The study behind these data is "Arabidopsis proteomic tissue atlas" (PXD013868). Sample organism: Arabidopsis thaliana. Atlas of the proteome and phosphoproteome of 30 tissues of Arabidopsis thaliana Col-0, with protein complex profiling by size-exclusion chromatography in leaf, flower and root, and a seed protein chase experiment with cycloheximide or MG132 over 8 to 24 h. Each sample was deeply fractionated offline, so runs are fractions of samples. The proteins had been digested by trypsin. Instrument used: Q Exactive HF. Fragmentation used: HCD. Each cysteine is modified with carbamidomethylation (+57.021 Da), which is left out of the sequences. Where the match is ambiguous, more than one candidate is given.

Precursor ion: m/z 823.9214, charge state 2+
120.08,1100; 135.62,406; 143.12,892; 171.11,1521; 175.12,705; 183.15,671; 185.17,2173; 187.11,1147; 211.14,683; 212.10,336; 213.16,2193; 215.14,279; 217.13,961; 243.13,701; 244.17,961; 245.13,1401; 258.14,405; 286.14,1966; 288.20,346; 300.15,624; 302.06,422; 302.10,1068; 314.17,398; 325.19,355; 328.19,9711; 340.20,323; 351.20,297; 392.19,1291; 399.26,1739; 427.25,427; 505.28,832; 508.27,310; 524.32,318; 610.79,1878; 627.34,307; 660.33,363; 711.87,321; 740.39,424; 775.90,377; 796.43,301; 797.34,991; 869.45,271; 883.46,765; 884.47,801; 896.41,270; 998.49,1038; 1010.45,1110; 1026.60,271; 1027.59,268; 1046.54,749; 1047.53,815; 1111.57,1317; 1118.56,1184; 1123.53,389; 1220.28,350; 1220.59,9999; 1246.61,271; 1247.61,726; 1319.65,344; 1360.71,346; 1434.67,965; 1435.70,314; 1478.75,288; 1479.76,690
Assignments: 120.08 F immonium | 175.12 y1 | 183.15 internal PL-CO | 185.17 a2 | 211.14 internal PL | 213.16 b2 | 325.19 internal PLN | 328.19 b3 | 427.25 b4 | 508.27 y3 | 610.79 y9 2+ | 660.33 y10 2+ | 797.34 y5 | 896.41 y6 | 1010.45 y7 | 1123.53 y8 | 1220.59 y9 | 1319.65 y10 | 1434.67 y11
Top hit: VLDVPLNVCEWFR (confidence 0.99)
Calculated monoisotopic mass: 1645.8286 Da
Mass error: -0.2 ppm
Intensity explained: 53%
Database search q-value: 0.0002
Measured neutral mass: 1645.828 Da
Apparently also in the isolation window: VAEPFFLLAGPNVIESEEHVLR (3+, m/z 822.77): 171.11 b2 | 288.20 y2 | 300.15 b3 | 869.45 y7 | 998.49 y8 | 1111.57 y9 | 1478.75 y13